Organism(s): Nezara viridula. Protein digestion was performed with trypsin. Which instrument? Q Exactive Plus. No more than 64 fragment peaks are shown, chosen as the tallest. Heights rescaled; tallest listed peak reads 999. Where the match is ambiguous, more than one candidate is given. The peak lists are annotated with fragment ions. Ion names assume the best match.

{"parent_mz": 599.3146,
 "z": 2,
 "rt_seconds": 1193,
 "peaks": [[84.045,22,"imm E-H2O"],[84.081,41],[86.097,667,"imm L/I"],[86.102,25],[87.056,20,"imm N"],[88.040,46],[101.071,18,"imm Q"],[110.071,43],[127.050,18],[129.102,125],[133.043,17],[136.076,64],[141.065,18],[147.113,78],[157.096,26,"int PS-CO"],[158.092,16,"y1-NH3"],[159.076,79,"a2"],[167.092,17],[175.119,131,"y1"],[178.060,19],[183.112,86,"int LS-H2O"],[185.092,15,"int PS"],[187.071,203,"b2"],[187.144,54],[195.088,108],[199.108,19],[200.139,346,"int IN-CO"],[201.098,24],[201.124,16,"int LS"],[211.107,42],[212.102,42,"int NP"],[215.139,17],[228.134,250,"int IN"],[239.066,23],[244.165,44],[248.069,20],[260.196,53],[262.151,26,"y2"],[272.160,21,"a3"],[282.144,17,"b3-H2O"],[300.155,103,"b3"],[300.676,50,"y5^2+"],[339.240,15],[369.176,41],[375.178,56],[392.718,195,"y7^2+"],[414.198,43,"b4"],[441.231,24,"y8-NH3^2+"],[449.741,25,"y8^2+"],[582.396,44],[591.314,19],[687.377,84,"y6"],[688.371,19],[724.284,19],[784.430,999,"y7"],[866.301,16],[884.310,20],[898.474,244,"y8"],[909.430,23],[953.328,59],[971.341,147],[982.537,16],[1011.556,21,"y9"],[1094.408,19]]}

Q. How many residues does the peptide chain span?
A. 11 residues long.

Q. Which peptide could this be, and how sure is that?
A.
#1 GEINPSPQLSR - 0.99